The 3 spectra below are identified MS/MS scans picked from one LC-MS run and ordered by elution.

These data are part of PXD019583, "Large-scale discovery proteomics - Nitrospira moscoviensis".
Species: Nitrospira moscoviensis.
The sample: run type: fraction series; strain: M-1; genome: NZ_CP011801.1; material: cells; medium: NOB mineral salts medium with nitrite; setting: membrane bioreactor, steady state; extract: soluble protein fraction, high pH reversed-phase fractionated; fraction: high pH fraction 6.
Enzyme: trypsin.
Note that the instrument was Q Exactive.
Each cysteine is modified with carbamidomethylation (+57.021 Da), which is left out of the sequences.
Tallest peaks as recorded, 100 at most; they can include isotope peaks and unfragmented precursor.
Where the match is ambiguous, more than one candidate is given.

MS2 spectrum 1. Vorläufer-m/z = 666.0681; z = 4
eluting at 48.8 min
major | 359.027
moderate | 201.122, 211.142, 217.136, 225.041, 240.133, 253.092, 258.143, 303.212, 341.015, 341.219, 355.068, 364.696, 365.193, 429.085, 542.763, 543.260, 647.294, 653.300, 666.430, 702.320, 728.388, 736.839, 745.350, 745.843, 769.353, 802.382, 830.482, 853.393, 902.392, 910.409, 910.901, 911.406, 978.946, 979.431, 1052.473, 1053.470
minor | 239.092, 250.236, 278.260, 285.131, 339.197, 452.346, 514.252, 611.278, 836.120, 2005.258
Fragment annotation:
* 728.388 = y5
* 364.696 = y5++
* 514.252 = y8++
* 542.763 = y9++
* 745.350 = y13++
* 910.409 = y16++
* 978.946 = y17++
* 1052.473 = y18++
* 258.143 = b3
* 736.839 = y13-NH3++
* 240.133 = b3-H2O
* 543.260 = y9++ M+1
Suggested sequence: GVTVTVFHDTNPGNHGPSDSFYRR as its M+1 isotope (fairly confident)
Protein match: Uncharacterized protein (NITMOv2_2068, A0A0K2GC11)
Order taken from the database: G1-T3, V4-V6, D9-N11, P12-H15, P17-D19, S20-R24

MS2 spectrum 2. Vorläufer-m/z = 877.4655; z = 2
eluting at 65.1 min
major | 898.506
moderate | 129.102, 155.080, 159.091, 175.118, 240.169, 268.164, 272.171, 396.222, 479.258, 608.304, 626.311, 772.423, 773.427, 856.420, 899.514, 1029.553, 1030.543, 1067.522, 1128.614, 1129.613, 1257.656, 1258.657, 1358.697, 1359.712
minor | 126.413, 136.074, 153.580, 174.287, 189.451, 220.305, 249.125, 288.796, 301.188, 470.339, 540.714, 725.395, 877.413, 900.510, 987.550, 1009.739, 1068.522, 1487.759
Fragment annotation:
* 175.118 = y1
* 898.506 = y10
* 1029.553 = y11
* 1128.614 = y12
* 1257.656 = y13
* 1358.697 = y14
* 155.080 = b2
* 268.164 = b3
* 396.222 = b4
* 626.311 = b6
* 856.420 = b8
* 479.258 = b5-H2O
* 608.304 = b6-H2O
* 240.169 = a3
* 899.514 = y10 M+1
* 900.510 = y10 M+2
* 1129.613 = y12 M+1
* 1258.657 = y13 M+1
* 1359.712 = y14 M+1
Suggested sequence: PGIQTEVMPGLAAGSVAR (fairly confident)
Protein match: Putative lipopolysaccharide transport protein B: ATP-binding component of ABC superfamily (lptB, A0A0K2G9P8)
Order taken from the database: P1-G2, P9-A17

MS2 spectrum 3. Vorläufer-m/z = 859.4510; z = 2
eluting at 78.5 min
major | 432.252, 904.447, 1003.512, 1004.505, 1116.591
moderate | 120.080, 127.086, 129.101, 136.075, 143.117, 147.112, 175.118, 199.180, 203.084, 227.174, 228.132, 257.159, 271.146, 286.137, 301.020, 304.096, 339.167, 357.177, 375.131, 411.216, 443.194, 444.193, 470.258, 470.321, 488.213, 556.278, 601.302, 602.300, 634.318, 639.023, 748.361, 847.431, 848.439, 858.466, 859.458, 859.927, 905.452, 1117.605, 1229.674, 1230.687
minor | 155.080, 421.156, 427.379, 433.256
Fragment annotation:
* 175.118 = y1
* 432.252 = y4
* 634.318 = y6
* 748.361 = y7
* 847.431 = y8
* 904.447 = y9
* 1003.512 = y10
* 1116.591 = y11
* 1229.674 = y12
* 203.084 = b2
* 375.131 = b4
* 488.213 = b5
* 601.302 = b6
* 257.159 = y2-NH3
* 199.180 = LL-CO internal
* 227.174 = LL internal
* 286.137 = GDL internal
* 304.096 = MGD internal
* 433.256 = y4 M+1
* 848.439 = y8 M+1
* 905.452 = y9 M+1
* 1230.687 = y12 M+1
Suggested sequence: AMGDLLIVGVNSDASVR as its M+1 isotope (confident)
Protein match: D-glycero-beta-D-manno-heptose 1-phosphate adenylyltransferase (rfaEb, A0A0K2GK64)
Order taken from the database: A1-M2, G3-D4, S12-D13, A14-V16